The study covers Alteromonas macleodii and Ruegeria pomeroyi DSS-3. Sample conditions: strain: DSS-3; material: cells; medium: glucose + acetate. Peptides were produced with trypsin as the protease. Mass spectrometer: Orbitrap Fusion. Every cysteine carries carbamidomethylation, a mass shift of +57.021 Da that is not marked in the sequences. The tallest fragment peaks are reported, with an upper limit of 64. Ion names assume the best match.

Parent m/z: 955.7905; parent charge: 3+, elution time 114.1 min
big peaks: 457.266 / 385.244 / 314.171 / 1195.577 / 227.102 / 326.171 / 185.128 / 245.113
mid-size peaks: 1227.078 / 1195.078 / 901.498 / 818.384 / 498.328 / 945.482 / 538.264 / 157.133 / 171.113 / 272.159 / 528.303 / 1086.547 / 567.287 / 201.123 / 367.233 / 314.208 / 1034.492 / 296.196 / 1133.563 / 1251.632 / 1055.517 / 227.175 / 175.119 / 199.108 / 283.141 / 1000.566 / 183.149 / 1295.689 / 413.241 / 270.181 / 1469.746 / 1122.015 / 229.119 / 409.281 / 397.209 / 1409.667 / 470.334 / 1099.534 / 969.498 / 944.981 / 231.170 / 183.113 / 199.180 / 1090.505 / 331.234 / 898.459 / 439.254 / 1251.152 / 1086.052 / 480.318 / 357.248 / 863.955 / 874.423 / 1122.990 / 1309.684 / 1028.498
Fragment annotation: y1 +R at 175.119 | y4 +AYE at 538.264 | y8 at 1034.492 | y9 +V at 1133.563 | y9^2 at 567.287 | y20^2 at 1122.015 | y22^2 +PL at 1227.078 | b2 +LA at 185.128 | b3 +E at 314.171 | b4 +V at 413.241 | y22-64^2 at 1195.078 | a2 at 157.133 | a4 at 385.244 | int(EVP) at 326.171 | int(AEVP) at 397.209 | int(EVPL) at 439.254 | y22-64^2 13C at 1195.577
Possible identities:
1) LAEVPLDM[+15.9949]SFAEALGGDVRPQDAYER, 90%
Modified residues: oxidation on M8
Calculated mass: 2864.3651 Da
Mass error: -5.4 ppm
Bonds covered: 8 of 25
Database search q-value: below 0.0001
Protein match: Glucose-6-phosphate 1-dehydrogenase (zwf-2, Q5LP19)
Residues: 389-414